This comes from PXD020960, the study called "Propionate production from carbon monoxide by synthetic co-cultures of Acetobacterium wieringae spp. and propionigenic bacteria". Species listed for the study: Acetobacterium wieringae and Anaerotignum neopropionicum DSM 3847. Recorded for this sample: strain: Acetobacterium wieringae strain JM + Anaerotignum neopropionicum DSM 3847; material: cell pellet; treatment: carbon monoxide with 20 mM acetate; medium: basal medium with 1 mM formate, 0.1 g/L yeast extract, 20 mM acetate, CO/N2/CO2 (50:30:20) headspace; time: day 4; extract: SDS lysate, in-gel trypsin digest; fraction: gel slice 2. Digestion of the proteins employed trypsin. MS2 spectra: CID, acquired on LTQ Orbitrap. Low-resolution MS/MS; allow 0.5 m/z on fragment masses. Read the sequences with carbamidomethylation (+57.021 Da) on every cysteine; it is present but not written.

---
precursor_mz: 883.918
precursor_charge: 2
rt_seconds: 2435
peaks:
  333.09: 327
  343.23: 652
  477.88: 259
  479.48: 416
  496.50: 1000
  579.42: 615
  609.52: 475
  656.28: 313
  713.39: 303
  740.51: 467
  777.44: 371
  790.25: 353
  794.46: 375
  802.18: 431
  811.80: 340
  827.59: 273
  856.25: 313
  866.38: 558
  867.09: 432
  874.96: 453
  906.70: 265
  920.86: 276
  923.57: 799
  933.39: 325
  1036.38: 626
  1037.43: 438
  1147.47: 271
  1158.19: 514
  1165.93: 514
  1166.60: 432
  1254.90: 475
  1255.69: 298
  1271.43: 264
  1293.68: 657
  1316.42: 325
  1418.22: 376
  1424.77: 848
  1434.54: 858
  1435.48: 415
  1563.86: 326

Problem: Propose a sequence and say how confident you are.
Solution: {"NEVMQEINEALYEGK": 0.98}

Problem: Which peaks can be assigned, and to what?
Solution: 333.09 = y3 | 496.50 = y4 | 609.52 = y5 | 923.57 = y8 | 1036.38 = y9 | 1165.93 = y10 | 1293.68 = y11 | 1424.77 = y12 | 343.23 = b3 | 1271.43 = b11 | 1434.54 = b12 | 1563.86 = b13 | 1147.47 = y10-18 | 874.96 = precursor-18^2 | 1037.43 = y9 M+1 | 1435.48 = b12 M+1